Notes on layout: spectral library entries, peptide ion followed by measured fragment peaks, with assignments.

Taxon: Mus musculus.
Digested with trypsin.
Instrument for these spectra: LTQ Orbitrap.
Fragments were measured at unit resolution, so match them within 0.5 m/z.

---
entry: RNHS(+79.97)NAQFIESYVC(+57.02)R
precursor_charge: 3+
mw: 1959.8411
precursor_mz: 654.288
mz: [434.15, 444.83, 469.32, 504.36, 509.59, 518.32, 560.98, 574.97, 578.35, 587.35, 597.44, 605.13, 615.75, 616.45, 618.15, 620.63, 621.79, 624.77, 627.38, 629.13, 630.20, 630.97, 633.62, 634.72, 636.11, 636.97, 639.52, 642.51, 644.55, 645.56, 673.91, 682.63, 684.46, 755.50, 764.60, 813.34, 814.14, 893.97, 926.51, 1073.73]
RelativeIntensity: [24, 67, 16, 19, 18, 84, 32, 81, 70, 19, 25, 13, 41, 16, 18, 16, 100, 19, 33, 18, 24, 20, 25, 15, 24, 21, 96, 15, 14, 16, 20, 13, 47, 33, 19, 67, 31, 17, 29, 21]
annotation: ["y3", "b7^2", "b8-H3PO4^2", null, null, "b8^2", null, "b9^2", null, null, "y4", null, null, null, null, null, "prec-H3PO4^3", null, null, null, null, null, null, null, null, null, "b10^2", null, null, null, "b11-H2O^2", null, "y5", "b12-H2O^2", "b12^2", "y6", null, "b14^2 or y14-H2O^2", "y7", "y8"]
Assignment confidence: 0.99

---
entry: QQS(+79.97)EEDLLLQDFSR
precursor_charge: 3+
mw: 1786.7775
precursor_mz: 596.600
mz: [262.25, 317.70, 326.68, 357.01, 383.45, 409.27, 439.75, 455.54, 512.18, 524.43, 525.40, 538.89, 568.55, 569.31, 570.60, 584.69, 622.00, 632.78, 652.40, 653.33, 690.32, 763.58, 764.28, 765.51, 766.57, 797.13, 798.49, 807.38, 812.13, 878.70, 892.45, 893.27, 910.29, 911.51, 925.30, 1006.28, 1023.26, 1024.31, 1136.37, 1137.33]
RelativeIntensity: [9, 6, 7, 5, 17, 18, 7, 5, 58, 47, 8, 9, 77, 28, 5, 29, 11, 12, 100, 16, 11, 22, 6, 41, 15, 9, 8, 13, 8, 5, 5, 5, 66, 7, 12, 7, 57, 12, 7, 5]
annotation: ["y2", null, "y5^2", null, "y6^2", "y3", "y7^2", null, "b8^2", "y4", "y4 isotope", null, "b9^2", null, null, null, null, "b10^2", "y5", "y5 isotope", "b11^2", null, "b12^2", "y6", null, "b6", "b13-H2O^2", "b13^2", null, "y7", "b7-H2O", null, "b7", null, null, null, "b8", "b8 isotope", "b9", "b9 isotope"]
Assignment confidence: 0.99

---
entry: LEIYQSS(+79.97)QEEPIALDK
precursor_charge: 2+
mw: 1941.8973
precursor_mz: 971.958
mz: [446.24, 647.29, 656.49, 693.25, 711.36, 785.52, 794.42, 885.13, 913.86, 914.75, 922.85, 932.59, 933.22, 938.85, 942.01, 947.98, 950.62, 953.39, 955.02, 1052.00, 1082.61, 1101.21, 1101.91, 1103.81, 1104.48, 1110.68, 1112.05, 1171.45, 1180.55, 1189.30, 1209.43, 1242.92, 1287.36, 1296.45, 1406.56, 1407.44, 1497.38, 1497.99, 1587.55, 1681.60]
RelativeIntensity: [7, 11, 40, 11, 25, 15, 10, 19, 79, 8, 29, 18, 15, 58, 7, 9, 6, 9, 8, 10, 7, 100, 13, 7, 10, 8, 9, 10, 7, 9, 14, 8, 24, 14, 8, 7, 9, 7, 6, 17]
annotation: ["y4", "b5", "y6", null, null, "y7 or y13-H2O^2", "y13^2", null, null, null, "prec-H3PO4^2", null, null, null, null, null, null, null, null, null, null, null, null, null, null, null, null, null, null, "b10-H3PO4", "y10", null, "b10", "y11", "y12-H2O", null, "b12", null, "y13", "b14"]
Assignment confidence: 0.90
Next best: LEIYQS(+79.97)SQEEPIALDK - 0.10